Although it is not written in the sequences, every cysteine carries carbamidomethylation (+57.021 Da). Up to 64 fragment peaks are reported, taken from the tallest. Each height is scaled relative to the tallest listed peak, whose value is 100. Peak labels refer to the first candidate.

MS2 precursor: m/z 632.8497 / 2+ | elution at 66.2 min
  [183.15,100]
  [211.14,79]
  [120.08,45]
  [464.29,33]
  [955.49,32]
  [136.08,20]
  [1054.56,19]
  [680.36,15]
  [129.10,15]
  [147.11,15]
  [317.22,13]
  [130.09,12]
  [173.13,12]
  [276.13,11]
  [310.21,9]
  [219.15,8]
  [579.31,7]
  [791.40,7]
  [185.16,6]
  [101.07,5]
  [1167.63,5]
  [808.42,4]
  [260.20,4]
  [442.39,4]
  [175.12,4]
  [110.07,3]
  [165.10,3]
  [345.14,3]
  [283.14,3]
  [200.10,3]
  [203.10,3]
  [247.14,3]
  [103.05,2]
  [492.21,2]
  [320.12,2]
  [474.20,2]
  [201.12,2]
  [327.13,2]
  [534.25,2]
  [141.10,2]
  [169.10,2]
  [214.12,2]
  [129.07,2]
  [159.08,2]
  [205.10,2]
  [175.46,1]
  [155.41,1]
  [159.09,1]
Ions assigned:
147.11	y1 +K
260.20	y2 +L
317.22	y3 +G
464.29	y4 +F
579.31	y5 +D
680.36	y6 +T
808.42	y7 +Q
955.49	y8 +F
1054.56	y9 +V
1167.63	y10 +L
211.14	b2 +PL
310.21	b3 +V
129.10	y1-18
130.09	y1-17
183.15	a2
205.10	internal FG
219.15	internal VF-28
247.14	internal VF
276.13	internal FQ
320.12	internal DFG
345.14	internal QTD
492.21	internal FQTD
101.07	imm Q
120.08	imm F
Peptide: PLVFQTDFGLK
How sure: 0.99
Monoisotopic mass: 1263.6863 Da
Bonds covered: 10 of 10
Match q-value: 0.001
Source protein: DNA-directed RNA polymerase subunit delta (HMPREF9195_01507, A0AA87NLR2)
Protein positions: 33-43
Precursor neutral mass: 1263.685 Da
Order taken from the database: none

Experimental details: Sample details: material: cell pellet. Proteolysis: trypsin. Run on Q Exactive.